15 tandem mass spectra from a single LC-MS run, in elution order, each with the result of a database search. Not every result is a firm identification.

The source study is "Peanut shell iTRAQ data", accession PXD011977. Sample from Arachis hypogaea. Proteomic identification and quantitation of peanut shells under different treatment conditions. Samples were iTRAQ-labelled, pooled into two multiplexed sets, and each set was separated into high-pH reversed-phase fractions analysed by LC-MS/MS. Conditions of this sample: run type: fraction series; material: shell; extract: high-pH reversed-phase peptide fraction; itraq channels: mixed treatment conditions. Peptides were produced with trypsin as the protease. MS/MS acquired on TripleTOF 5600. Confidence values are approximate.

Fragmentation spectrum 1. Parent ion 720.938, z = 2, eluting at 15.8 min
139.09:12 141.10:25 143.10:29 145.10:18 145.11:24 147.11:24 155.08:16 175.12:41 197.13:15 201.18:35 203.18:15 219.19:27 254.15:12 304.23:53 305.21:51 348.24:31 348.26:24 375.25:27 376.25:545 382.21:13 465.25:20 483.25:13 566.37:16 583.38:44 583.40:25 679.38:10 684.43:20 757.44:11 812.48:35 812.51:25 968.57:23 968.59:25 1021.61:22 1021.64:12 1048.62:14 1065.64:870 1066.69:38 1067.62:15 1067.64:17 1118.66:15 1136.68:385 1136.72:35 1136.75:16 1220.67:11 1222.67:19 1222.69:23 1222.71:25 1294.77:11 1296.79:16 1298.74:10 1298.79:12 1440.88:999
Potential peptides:
- [iTRAQ8plex]-APGVQTPVIVR: 99%
What each peak is: 175.12 = y1, 197.13 = int. PV, 254.15 = int. PGV, 305.21 = intact tag, 348.26 = a1, 376.25 = b1, 382.21 = int. PGVQ, 483.25 = int. PGVQT, 566.37 = y5-NH3, 583.38 = y5, 684.43 = y6, 757.44 = b5, 812.51 = y7, 968.59 = y9, 1048.62 = y10-NH3, 1065.64 = y10, 1440.88 = p

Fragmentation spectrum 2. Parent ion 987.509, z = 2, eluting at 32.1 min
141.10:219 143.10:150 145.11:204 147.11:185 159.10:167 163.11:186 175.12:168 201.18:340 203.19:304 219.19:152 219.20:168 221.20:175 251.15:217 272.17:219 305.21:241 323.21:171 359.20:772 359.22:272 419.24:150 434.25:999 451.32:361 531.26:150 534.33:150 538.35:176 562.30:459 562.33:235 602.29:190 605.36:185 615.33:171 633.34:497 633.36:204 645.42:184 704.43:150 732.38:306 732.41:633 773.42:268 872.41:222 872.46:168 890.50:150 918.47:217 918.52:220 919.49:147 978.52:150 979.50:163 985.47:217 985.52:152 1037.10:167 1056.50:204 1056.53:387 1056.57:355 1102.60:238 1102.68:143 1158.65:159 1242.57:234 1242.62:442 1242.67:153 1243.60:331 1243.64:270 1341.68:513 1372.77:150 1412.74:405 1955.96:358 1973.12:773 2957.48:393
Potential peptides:
- [iTRAQ8plex]-EQAVWALGNVAGDSPR: 99%
What each peak is: 272.17 = y2, 305.21 = intact tag, 359.20 = y3, 434.25 = b1, 531.26 = y5, 534.33 = a2, 562.30 = b2, 602.29 = y6, 605.36 = a3, 615.33 = b3-H2O, 633.36 = b3, 704.43 = a4, 732.41 = b4, 872.41 = y9, 890.50 = a5, 918.52 = b5, 978.52 = p-H2O++, 985.52 = y10, 1056.53 = y11, 1242.62 = y12, 1341.68 = y13, 1372.77 = b10, 1412.74 = y14

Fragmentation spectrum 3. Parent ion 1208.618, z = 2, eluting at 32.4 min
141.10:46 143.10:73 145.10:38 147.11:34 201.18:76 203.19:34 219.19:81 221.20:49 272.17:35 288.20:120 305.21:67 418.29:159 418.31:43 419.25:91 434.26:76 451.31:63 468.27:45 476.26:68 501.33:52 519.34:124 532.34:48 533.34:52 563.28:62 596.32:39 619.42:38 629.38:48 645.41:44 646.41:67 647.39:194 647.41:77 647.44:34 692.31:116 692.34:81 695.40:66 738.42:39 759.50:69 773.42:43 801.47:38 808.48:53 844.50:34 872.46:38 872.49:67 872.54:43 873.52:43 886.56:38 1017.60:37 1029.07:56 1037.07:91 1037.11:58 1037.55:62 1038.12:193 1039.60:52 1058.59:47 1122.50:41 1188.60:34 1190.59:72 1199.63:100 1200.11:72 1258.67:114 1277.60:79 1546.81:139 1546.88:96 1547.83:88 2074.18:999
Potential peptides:
- [iTRAQ8plex]-LTQPGAPGLSGNLVDSEGFPR: 90%
What each peak is: 272.17 = y2, 305.21 = intact tag, 418.29 = b1, 419.25 = y3, 476.26 = y4, 501.33 = b2-H2O, 519.34 = b2, 619.42 = a3, 647.41 = b3, 692.34 = y6, 801.47 = b5, 1190.59 = y11, 1199.63 = p-H2O++, 1200.11 = p-NH3++, 1277.60 = y12

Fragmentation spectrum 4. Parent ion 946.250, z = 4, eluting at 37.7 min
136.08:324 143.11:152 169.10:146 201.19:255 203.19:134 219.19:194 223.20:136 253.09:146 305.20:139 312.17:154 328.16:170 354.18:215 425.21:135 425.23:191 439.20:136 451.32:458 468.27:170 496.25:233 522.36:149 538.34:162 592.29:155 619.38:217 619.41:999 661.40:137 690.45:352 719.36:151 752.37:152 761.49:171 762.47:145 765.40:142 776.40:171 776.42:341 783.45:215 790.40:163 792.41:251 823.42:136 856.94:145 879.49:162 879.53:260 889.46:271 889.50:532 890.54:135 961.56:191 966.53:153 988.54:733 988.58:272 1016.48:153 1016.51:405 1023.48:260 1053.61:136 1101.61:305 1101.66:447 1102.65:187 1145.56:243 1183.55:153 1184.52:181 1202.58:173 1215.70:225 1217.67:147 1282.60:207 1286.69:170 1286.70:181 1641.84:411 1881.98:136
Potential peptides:
- [iTRAQ8plex]-NIEDLVLNAGSGGGGAVAVAAPAGGAAAGGAAEAAPAK[iTRAQ8plex]: 90%
What each peak is: 354.18 = int. PAGGA, 451.32 = y1, 522.36 = y2, 619.41 = y3, 690.45 = y4, 761.49 = y5, 776.40 = b4, 889.50 = b5, 890.54 = y6, 961.56 = y7, 988.54 = b6, 1101.66 = b7, 1215.70 = b8, 1217.67 = y11, 1286.70 = b9, 1641.84 = b15-NH3, 1881.98 = b18-H2O

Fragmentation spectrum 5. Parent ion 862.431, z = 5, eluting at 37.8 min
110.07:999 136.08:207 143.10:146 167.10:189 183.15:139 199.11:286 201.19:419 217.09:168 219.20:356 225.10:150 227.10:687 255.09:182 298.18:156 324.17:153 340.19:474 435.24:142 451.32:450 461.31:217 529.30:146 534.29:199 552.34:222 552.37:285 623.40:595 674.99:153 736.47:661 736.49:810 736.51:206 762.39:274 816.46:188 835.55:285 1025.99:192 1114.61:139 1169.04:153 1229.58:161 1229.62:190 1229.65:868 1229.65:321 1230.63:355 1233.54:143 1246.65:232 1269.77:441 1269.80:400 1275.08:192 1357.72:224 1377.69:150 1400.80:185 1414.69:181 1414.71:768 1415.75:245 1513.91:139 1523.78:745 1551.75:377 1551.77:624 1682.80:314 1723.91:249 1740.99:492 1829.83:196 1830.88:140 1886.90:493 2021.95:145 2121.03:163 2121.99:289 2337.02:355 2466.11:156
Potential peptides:
- [iTRAQ8plex]-RPEEVGAGDQGHM[Oxidation]FGYATDETPELMPLSHVLATK[iTRAQ8plex]: 80%
- [iTRAQ8plex]-RPEEVGAGDQGHMFGYATDETPELM[Oxidation]PLSHVLATK[iTRAQ8plex]: 5%
What each peak is for the first candidate: 110.07 = imm H, 136.08 = imm Y, 298.18 = int. PLS, 324.17 = int. SHV, 340.19 = int. PEL, 451.32 = y1, 461.31 = b1, 552.37 = y2, 623.40 = y3, 736.49 = y4, 816.46 = b4, 835.55 = y5, 1230.63 = y20-NH3++, 1269.77 = y9, 1377.69 = y22-NH3++, 1400.80 = y10, 1513.91 = y11

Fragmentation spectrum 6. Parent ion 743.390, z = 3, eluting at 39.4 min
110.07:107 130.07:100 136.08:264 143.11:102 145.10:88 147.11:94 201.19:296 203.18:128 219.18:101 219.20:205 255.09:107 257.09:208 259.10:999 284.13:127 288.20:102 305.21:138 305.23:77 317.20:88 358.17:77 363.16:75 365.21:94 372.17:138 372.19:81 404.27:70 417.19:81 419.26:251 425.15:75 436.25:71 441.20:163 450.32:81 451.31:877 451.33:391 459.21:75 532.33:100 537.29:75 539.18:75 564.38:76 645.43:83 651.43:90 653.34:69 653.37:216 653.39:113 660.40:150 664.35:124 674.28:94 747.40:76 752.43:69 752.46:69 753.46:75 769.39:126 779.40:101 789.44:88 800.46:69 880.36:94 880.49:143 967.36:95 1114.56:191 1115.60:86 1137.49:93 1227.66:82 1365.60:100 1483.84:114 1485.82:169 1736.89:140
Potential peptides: not identified

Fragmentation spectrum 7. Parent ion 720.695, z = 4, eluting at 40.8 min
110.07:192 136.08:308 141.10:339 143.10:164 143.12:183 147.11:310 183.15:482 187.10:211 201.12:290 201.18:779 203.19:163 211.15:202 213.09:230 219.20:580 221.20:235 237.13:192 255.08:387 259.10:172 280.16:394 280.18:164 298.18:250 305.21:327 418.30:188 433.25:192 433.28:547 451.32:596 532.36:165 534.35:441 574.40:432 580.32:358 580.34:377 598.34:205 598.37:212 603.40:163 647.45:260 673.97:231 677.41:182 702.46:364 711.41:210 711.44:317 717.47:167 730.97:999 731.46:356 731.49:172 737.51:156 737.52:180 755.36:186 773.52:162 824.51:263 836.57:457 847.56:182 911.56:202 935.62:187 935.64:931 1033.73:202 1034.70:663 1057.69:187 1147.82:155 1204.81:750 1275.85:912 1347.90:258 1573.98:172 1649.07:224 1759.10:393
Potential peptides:
- [iTRAQ8plex]-K[iTRAQ8plex]VVVLGAAGGIGQPLSLLM[Oxidation]K[iTRAQ8plex]: 99%
What each peak is: 451.32 = y1, 534.35 = y2-CH4SO, 574.40 = b5++, 580.34 = y2-H2O, 598.34 = y2, 673.97 = b8++, 702.46 = b9++, 711.44 = y3, 730.97 = b10++, 737.51 = b1, 824.51 = y4, 836.57 = b2, 911.56 = y5, 935.64 = b3, 1034.70 = b4, 1057.69 = y7-CH4SO, 1147.82 = b5, 1204.81 = b6, 1275.85 = b7, 1759.10 = b13

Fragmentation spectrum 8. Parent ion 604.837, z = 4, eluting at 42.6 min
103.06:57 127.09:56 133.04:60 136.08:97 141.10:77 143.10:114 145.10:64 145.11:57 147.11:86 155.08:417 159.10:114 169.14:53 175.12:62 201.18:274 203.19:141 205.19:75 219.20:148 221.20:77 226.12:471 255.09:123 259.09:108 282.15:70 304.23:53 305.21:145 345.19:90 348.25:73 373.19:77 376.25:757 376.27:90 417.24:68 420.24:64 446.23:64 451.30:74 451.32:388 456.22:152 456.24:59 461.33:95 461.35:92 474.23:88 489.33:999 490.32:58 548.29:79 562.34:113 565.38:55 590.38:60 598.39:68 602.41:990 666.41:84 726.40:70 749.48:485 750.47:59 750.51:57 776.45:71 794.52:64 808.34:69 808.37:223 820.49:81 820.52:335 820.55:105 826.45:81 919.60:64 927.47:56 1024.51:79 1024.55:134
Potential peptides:
- [iTRAQ8plex]-AILFAVPGAFTPTC[Carbamidomethyl]SQK[iTRAQ8plex]: 99%
What each peak is: 133.04 = imm C(cam), 305.21 = intact tag, 348.25 = a1, 373.19 = int. PGAF, 376.25 = b1, 451.32 = y1, 461.35 = a2, 474.23 = int. PGAFT, 489.33 = b2, 562.34 = y2-NH3, 602.41 = b3, 666.41 = y3, 749.48 = b4, 820.52 = b5, 826.45 = y4, 919.60 = b6, 927.47 = y5, 1024.55 = y6

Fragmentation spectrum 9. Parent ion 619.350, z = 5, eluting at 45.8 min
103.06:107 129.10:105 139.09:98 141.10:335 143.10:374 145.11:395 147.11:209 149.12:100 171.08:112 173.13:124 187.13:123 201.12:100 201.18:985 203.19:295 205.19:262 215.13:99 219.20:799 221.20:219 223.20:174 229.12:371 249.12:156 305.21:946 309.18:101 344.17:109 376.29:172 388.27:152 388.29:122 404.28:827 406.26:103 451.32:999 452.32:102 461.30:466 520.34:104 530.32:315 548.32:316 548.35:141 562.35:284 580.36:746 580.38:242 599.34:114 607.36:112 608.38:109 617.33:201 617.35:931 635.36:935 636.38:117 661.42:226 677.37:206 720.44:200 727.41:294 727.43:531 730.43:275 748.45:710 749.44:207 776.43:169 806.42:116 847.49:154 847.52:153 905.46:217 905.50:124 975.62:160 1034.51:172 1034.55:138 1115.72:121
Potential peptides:
- [iTRAQ8plex]-VGSSLVEEDK[iTRAQ8plex]LDLATSLFEK[iTRAQ8plex]: 90%
What each peak is: 173.13 = int. SL-CO, 201.12 = int. SL, 305.21 = intact tag, 376.29 = a1, 404.28 = b1, 451.32 = y1, 461.30 = b2, 520.34 = a3, 530.32 = b3-H2O, 548.32 = b3, 562.35 = y2-H2O, 580.36 = y2, 617.35 = b4-H2O, 635.36 = b4, 661.42 = int. DK[iTRAQ8plex]L, 727.43 = y3, 730.43 = b5-H2O, 748.45 = b5, 806.42 = int. EEDK[iTRAQ8plex], 847.52 = b6

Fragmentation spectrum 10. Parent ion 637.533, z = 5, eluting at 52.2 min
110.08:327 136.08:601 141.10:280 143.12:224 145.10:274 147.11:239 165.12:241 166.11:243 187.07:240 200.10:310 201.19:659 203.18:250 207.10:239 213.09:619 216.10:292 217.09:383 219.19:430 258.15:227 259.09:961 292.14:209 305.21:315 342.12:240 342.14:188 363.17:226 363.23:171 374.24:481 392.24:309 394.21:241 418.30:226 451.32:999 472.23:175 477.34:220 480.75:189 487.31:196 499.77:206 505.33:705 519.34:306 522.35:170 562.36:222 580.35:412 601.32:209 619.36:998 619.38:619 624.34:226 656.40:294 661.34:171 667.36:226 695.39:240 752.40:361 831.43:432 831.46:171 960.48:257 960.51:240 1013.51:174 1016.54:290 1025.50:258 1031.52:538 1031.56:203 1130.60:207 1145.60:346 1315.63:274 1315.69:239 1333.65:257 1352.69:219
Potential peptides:
- [iTRAQ8plex]-SINPDEAVAYGAAVQAAILSGEGDEK[iTRAQ8plex]: 90%
What each peak is: 136.08 = imm Y, 200.10 = int. GAA, 305.21 = intact tag, 451.32 = y1, 477.34 = a2, 487.31 = b2-H2O, 505.33 = b2, 562.36 = y2-H2O, 580.35 = y2, 619.36 = b3, 695.39 = y3, 752.40 = y4, 831.46 = b5, 960.51 = b6, 1013.51 = b7-H2O, 1025.50 = y7, 1031.52 = b7, 1130.60 = b8

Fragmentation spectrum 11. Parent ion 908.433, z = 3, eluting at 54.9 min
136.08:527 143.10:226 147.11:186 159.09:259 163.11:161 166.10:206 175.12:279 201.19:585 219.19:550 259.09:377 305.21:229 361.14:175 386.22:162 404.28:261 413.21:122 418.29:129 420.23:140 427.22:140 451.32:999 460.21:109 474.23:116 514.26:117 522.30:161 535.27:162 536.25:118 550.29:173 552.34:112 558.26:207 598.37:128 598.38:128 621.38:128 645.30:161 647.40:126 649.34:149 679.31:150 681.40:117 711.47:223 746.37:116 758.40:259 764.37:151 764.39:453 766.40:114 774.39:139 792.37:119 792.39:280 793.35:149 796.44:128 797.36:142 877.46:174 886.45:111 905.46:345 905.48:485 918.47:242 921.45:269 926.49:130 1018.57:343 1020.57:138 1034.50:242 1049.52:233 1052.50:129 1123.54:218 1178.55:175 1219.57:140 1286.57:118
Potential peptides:
- [iTRAQ8plex]-DNGSIIIFDSAYAMYISGDNPR: 90%
What each peak is: 136.08 = imm Y, 386.22 = y3, 420.23 = b1, 558.26 = y5, 645.30 = y6, 679.31 = y12++, 774.39 = b5-NH3, 921.45 = y8, 1052.50 = y9, 1123.54 = y10, 1286.57 = y11

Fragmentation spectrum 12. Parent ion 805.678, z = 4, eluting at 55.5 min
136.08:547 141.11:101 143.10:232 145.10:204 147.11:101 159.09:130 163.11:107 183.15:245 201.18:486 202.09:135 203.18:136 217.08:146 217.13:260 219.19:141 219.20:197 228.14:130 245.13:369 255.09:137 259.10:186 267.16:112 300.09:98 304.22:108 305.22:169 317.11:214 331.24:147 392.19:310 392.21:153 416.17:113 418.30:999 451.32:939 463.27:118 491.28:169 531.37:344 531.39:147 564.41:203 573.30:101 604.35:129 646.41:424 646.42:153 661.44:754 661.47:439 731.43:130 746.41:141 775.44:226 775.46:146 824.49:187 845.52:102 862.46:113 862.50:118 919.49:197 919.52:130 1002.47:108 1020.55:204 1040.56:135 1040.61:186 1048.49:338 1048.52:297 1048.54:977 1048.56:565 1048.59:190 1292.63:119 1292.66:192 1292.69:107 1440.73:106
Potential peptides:
- [iTRAQ8plex]-LIDESGEPFFVLNSDVISEYPLK[iTRAQ8plex]: 90%
What each peak is: 136.08 = imm Y, 418.30 = b1, 451.32 = y1, 531.39 = b2, 564.41 = y2, 604.35 = int. PFFVL, 646.41 = b3, 661.47 = y3, 775.44 = b4, 919.52 = b6, 1020.55 = a7, 1048.54 = b7, 1292.66 = b9

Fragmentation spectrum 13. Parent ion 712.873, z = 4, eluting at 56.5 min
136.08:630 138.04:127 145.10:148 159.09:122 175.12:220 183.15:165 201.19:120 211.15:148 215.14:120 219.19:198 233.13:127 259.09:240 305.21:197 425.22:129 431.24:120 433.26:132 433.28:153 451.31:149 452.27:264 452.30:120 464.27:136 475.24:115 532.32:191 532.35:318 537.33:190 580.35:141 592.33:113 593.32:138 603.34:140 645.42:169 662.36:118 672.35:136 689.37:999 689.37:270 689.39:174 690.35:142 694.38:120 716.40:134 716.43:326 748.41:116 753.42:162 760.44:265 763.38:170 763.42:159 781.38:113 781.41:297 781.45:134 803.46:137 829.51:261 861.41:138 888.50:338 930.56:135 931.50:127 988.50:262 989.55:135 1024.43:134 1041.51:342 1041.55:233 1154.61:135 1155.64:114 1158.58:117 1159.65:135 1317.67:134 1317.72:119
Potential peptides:
- [iTRAQ8plex]-FQGGSPYIYPLYGLGELPQAFAR: 90%
What each peak is: 305.21 = intact tag, 672.35 = y6-NH3, 689.37 = y6, 694.38 = b4, 753.42 = a5, 781.41 = b5, 931.50 = y8, 1154.61 = b8, 1317.67 = b9

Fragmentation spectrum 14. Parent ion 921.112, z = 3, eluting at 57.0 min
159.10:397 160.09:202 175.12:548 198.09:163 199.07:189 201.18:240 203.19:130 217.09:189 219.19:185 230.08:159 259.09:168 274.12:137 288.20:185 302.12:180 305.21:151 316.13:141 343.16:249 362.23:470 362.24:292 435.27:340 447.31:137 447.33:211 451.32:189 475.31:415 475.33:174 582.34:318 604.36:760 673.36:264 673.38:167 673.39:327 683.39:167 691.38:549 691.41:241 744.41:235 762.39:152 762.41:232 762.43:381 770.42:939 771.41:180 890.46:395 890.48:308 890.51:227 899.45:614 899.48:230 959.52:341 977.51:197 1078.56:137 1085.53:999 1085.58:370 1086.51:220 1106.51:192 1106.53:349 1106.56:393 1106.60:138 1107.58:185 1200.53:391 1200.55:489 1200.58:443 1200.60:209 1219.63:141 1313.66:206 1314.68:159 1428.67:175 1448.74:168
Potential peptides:
- [iTRAQ8plex]-GLESAQSEINDLDWESTFFLR: 99%
What each peak is: 175.12 = y1, 230.08 = int. ND, 274.12 = int. DW-CO, 288.20 = y2, 302.12 = int. DW, 305.21 = intact tag, 343.16 = int. IND, 362.23 = b1, 435.27 = y3, 582.34 = y4, 604.36 = b3, 673.38 = b4-H2O, 683.39 = y5, 744.41 = b5-H2O, 762.43 = b5, 770.42 = y6, 890.48 = b6, 899.48 = y7, 959.52 = b7-H2O, 977.51 = b7, 1085.53 = y8, 1106.56 = b8, 1200.58 = y9, 1219.63 = b9, 1313.66 = y10, 1428.67 = y11, 1448.74 = b11

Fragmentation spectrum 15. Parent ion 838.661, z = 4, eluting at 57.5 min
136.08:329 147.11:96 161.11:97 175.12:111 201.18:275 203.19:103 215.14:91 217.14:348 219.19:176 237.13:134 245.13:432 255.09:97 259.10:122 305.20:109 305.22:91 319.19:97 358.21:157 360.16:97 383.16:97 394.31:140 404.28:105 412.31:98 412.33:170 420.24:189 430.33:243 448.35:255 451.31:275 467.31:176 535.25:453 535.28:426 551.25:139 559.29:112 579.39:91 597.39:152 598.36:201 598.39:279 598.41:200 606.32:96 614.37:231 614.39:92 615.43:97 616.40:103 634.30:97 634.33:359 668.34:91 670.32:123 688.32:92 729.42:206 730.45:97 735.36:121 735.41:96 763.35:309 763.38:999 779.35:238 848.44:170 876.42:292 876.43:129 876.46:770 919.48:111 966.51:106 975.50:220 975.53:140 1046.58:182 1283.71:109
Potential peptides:
- [iTRAQ8plex]-DDVELVAVNDPFITTDYM[Oxidation]TYMFK[iTRAQ8plex]: 85%
What each peak is: 136.08 = imm Y, 358.21 = int. PFI, 360.16 = int. DPF, 420.24 = b1, 451.31 = y1, 535.28 = b2, 598.39 = y2, 634.33 = b3, 729.42 = y3, 763.38 = b4, 876.46 = b5, 975.53 = b6, 1046.58 = b7